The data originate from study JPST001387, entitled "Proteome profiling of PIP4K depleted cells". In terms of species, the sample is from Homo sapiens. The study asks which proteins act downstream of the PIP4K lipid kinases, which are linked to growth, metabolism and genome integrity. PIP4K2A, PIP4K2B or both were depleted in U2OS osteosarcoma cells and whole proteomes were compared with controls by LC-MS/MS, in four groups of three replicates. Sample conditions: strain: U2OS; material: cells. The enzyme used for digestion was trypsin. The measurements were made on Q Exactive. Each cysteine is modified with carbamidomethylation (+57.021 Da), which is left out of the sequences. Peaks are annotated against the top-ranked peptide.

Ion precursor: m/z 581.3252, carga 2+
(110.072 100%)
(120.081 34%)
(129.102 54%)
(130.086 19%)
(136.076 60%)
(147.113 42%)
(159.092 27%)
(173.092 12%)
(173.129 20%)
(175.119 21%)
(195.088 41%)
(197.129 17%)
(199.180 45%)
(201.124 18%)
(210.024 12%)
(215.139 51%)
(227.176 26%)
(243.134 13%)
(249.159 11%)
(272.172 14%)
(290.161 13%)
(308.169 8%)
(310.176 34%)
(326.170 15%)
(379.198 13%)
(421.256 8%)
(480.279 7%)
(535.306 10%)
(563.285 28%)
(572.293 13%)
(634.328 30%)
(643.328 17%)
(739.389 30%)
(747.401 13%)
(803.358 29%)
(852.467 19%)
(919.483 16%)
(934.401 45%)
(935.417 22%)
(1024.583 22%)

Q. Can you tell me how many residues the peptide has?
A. 10 residues.

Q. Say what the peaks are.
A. y1 +K (147.113); y2 +Y (310.176); y4 +GI (480.279); y9 (1024.583); b2 +HG (195.088); b3 +L (308.169); b4 +I (421.256); b7 +NFG (739.389); b8 +I (852.467); y1-H2O (129.102); y1-NH3 (130.086); b3-H2O (290.161); internal LI-CO (199.180); internal LI (227.176); imm. H (110.072); imm. F (120.081); imm. Y (136.076)

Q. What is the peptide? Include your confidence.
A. HGLINFGIYK [0.99]

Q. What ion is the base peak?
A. You are looking at imm. H at m/z 110.072, which corresponds to the immonium ion of histidine.

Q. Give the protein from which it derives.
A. Lysine-specific histone demethylase 1A (KDM1A, O60341), residues 259 to 268.

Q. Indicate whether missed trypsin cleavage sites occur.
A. No, none.

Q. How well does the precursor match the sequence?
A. We calculate m/z 581.3244, so the error is +1.4 ppm.